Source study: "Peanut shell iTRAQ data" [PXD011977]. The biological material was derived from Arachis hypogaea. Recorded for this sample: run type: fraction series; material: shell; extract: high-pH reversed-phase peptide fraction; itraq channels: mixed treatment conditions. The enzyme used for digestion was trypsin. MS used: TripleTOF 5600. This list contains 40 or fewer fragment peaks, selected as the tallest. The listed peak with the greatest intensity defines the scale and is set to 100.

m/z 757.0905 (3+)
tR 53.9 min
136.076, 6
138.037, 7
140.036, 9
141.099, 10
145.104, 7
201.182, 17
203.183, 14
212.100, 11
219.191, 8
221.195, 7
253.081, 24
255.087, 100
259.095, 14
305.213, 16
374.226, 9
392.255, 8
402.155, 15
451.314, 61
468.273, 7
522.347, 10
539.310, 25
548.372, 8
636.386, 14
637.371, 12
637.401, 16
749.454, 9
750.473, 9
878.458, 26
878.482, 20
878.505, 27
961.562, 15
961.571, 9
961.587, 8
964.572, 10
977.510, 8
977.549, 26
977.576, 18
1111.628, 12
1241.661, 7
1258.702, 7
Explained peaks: 451.314 [y1 +K(itraq8)], 637.401 [y2 +W], 750.473 [y3 +L], 961.571 [y5 +PN], 539.310 [b2 +(itraq8)-SF], 749.454 [b4 +PL], 878.482 [b5 +E], 977.549 [b6 +V]
Hits: {"(itraq8)-SFPLEVPSFPNLWK(itraq8)": "very high"}
PTMs: an iTRAQ 8-plex tag on the N-terminus and an iTRAQ 8-plex tag on K14
Calculated mass: 2268.2768 Da
Explained intensity: 27%
Cleavages seen: 8 of 13
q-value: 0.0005
Protein: Beta-hexosaminidase (Ahy_B09g099560, A0A444XU92)
Protein positions: 234-247
Taxon: Arachis hypogaea